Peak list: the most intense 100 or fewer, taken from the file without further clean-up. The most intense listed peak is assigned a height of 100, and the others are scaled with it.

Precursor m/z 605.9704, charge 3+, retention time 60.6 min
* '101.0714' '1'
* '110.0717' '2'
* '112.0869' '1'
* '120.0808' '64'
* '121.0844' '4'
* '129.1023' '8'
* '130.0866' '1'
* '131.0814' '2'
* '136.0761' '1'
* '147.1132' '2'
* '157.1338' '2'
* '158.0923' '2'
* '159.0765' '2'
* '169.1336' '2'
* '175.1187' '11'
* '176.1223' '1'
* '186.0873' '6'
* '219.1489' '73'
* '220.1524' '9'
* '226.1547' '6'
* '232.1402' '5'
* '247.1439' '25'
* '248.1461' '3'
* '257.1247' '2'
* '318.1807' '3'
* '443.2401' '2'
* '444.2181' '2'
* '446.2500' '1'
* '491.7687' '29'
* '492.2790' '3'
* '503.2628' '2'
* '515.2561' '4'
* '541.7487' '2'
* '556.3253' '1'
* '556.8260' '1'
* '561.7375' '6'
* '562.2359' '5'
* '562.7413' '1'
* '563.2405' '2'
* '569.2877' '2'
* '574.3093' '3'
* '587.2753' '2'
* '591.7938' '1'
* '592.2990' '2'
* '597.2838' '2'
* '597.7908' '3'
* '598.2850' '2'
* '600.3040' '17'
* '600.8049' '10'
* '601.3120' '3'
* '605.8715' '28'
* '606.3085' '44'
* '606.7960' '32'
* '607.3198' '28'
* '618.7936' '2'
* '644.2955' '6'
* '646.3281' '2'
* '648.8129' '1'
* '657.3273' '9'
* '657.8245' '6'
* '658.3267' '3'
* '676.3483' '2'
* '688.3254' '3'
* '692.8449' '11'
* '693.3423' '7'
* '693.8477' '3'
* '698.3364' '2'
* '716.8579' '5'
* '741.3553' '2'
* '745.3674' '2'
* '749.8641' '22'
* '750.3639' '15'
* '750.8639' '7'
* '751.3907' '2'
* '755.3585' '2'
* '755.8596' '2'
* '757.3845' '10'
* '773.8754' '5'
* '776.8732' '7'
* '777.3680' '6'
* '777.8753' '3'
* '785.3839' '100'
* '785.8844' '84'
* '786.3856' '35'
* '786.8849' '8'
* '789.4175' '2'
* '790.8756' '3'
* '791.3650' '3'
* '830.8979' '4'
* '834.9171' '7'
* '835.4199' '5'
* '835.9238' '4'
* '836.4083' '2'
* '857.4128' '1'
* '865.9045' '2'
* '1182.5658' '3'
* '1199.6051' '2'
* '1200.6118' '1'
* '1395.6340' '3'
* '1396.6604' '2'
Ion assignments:
175.12,y(1)+ +R
446.25,y(3)+ +RD
646.33,y(5)+ +AE
1199.61,y(10)+
600.30,y(10)++
657.33,y(11)++ +N
692.84,y(12)++ +A
749.86,y(13)++ +N
785.38,y(14)++ +A
834.92,y(15)++ +V
247.14,b(2)+ +FV
318.18,b(3)+ +A
503.26,b(5)+ +NA
158.09,y(1)-NH3+
857.41,y(7)-NH3+
1182.57,y(10)-NH3+
591.79,y(10)-NH3++
648.81,y(11)-NH3++
741.36,y(13)-NH3++
776.87,y(14)-NH3++
219.15,a(2)+
186.09,int AN
257.12,int ANA
112.09,Imm-R-NH3
120.08,Imm-F
121.08,Imm-F iso1
176.12,y(1)+ iso1
220.15,a(2)+ iso1
248.15,b(2)+ iso1
592.30,y(10)-NH3++ iso1
600.80,y(10)++ iso1
601.31,y(10)++ iso2
657.82,y(11)++ iso1
658.33,y(11)++ iso2
693.34,y(12)++ iso1
693.85,y(12)++ iso2
750.36,y(13)++ iso1
750.86,y(13)++ iso2
777.37,y(14)-NH3++ iso1
777.88,y(14)-NH3++ iso2
785.88,y(14)++ iso1
786.39,y(14)++ iso2
786.88,y(14)++ iso3
835.42,y(15)++ iso1
835.92,y(15)++ iso2
1200.61,y(10)+ iso1
Hits:
- FVANANPEVVEAERDR	very high
Molecular formula: C77H122N24O27
Precursor mass error: -1.0 ppm
Bond coverage: 9 of 15
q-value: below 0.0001
Residues the ladder does not order: P7-E11, A12-E13, R14-D15

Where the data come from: The proteins underwent trypsin digestion. Fragment spectra were generated by HCD and measured on Orbitrap Exploris 480.